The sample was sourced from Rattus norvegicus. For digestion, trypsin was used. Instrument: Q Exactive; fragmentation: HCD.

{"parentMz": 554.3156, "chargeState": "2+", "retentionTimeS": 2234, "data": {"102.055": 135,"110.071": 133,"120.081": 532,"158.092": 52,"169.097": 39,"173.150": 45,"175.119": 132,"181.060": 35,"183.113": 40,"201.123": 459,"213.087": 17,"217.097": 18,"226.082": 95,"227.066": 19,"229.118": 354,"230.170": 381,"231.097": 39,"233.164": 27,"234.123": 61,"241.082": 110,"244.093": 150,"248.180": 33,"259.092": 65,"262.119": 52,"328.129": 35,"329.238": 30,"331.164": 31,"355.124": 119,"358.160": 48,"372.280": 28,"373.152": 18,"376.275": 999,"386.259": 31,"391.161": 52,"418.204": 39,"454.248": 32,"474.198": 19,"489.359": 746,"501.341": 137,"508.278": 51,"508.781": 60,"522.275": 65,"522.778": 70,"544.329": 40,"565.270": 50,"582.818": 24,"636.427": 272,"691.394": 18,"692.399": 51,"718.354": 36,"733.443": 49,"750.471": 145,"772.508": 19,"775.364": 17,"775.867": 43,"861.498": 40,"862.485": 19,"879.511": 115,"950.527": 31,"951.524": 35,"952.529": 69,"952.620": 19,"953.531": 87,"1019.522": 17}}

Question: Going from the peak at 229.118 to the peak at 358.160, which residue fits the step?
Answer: The residue mass of glutamate (E) is 129.043, which matches the gap of 129.042.

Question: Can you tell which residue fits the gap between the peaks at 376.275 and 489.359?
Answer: gap=113.084; residue=leucine or isoleucine (L/I); residue mass=113.084

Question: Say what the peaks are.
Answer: y1 +K(+229.16) 376.275, y2 +L 489.359, y3 +F 636.427, y4 +N 750.471, y5 +E 879.511, b2 +VE 229.118, b3 +E 358.160, y4-NH3 733.443, y5-H2O 861.498, y5-NH3 862.485, a2 201.123, internal-EN-H2O 226.082, internal-EE-CO 231.097, internal-NF-CO 234.123, internal-EE-H2O 241.082, internal-EN 244.093, internal-EE 259.092, internal-NF 262.119, internal-ENF-H2O 373.152, internal-ENF 391.161, immonium E 102.055, immonium F 120.081, cleaved tag 230.170

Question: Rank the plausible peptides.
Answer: VEENFLK(+229.16)
Confidence: 98%

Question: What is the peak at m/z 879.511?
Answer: m/z: 879.511 | Ion: y5 | Description: the last 5 residues (ENFLK), charge 1+